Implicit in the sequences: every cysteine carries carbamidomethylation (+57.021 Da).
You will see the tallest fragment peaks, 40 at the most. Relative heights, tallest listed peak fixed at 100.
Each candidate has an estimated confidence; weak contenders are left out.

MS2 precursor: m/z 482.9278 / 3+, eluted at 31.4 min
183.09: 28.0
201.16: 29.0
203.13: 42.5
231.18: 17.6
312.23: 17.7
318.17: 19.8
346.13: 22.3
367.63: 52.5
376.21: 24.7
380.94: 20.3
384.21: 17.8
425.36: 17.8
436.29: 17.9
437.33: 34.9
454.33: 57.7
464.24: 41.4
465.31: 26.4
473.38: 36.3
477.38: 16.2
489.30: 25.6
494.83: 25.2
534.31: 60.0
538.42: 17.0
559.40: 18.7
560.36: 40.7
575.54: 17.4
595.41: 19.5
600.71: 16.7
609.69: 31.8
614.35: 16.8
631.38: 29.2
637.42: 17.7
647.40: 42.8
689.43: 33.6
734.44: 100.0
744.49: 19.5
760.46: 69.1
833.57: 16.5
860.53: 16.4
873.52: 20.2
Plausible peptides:
1. EVTEDIAEALKTK: very high
Formula: C62H107N15O24
Monoisotopic mass: 1445.7613 Da
Precursor error: +0.2 ppm
Matched intensity: 34%
Measured neutral mass: 1445.762 Da
Peak labels: [(201.16, "a2"), (312.23, "b3-H2O"), (376.21, "y3"), (380.94, "y7^2"), (437.33, "y8^2"), (489.30, "y4"), (494.83, "y9^2"), (559.40, "y10^2"), (560.36, "y5"), (600.71, "b11^2 or y11-H2O^2"), (609.69, "y11^2"), (689.43, "y6"), (760.46, "y7"), (873.52, "y8")]

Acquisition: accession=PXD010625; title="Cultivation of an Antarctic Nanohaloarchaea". Conditions of this sample: run type: fraction series; organism: Candidatus Nanohaloarchaeum antarcticus with Halorubrum lacusprofundi (enrichment co-culture); material: cells (whole cell protein extract); extract: SDS-PAGE gel slice, in-gel trypsin digest; fraction: gel slice 95-175 kDa. Digest: trypsin. Analysis was carried out on Orbitrap Fusion Lumos. Fragments were measured at unit resolution, so match them within 0.5 m/z.